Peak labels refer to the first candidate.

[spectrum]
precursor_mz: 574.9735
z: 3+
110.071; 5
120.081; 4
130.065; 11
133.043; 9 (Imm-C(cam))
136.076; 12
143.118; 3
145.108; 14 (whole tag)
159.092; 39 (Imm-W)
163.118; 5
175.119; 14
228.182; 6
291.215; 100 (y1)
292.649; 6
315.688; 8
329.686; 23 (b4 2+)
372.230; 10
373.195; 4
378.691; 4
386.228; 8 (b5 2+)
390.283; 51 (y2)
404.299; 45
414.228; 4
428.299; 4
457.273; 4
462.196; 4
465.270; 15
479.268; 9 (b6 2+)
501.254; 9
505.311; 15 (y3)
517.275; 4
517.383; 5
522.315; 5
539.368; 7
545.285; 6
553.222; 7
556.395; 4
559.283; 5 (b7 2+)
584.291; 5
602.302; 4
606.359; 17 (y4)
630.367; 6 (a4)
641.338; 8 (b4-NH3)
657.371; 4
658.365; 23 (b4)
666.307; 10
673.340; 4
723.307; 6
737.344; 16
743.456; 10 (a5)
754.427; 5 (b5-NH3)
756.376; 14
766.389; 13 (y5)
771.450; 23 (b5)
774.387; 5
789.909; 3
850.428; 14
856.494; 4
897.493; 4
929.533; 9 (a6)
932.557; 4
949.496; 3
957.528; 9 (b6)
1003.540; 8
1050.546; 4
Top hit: (+144.10)-DRLELWC(+57.02)TDVK(+144.10)
Estimated confidence: very high
PTMs: an iTRAQ 4-plex tag on the N-terminus, carbamidomethylation on C7 and an iTRAQ 4-plex tag on K11
Molecular formula: C70[13C]6H123N19[15N]2O22S
Cleavages seen: 7 of 10
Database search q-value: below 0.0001
Protein: 26S proteasome non-ATPase regulatory subunit 13 (Psmd13, Q9WVJ2)
Protein's organism: Mus musculus

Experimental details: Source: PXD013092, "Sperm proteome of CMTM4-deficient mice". Taxon: Mus musculus. Protease: trypsin. The mass spectrometer used for acquisition was Q Exactive.